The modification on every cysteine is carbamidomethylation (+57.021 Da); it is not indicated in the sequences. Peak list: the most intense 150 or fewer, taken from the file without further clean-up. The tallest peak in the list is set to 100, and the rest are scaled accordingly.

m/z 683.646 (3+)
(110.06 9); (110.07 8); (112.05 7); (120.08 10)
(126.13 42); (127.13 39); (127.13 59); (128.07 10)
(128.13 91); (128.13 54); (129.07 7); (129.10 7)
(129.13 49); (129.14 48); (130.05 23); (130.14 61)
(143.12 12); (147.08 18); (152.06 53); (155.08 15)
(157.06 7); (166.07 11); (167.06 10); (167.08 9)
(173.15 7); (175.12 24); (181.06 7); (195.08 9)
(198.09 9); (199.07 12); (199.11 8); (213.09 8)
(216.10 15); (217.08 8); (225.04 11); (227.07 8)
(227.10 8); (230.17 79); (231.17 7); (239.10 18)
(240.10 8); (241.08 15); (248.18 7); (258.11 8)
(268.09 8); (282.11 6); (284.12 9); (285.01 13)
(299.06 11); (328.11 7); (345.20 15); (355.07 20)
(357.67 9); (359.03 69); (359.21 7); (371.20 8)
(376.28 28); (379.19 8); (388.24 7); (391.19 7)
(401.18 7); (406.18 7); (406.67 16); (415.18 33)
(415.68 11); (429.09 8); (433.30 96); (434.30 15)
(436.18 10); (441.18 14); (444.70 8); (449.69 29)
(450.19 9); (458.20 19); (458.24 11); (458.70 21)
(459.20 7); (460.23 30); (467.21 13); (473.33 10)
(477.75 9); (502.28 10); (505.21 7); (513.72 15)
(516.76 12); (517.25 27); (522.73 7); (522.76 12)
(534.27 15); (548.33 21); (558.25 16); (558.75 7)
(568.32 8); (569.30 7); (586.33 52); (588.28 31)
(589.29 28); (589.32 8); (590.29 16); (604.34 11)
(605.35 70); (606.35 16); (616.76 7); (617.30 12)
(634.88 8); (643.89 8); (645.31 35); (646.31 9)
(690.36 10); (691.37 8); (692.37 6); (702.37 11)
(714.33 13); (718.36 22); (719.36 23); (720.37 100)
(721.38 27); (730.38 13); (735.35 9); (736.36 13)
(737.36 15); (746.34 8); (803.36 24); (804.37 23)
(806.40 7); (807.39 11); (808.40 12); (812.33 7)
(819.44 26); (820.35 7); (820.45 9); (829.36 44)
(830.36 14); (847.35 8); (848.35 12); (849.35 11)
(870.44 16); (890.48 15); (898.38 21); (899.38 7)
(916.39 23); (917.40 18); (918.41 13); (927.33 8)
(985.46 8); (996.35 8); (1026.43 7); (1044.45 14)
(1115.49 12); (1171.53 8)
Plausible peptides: no reliable match
Neutral mass: 2047.916 Da

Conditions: Biological source: Mus musculus. Low-resolution MS/MS; allow 0.5 m/z on fragment masses.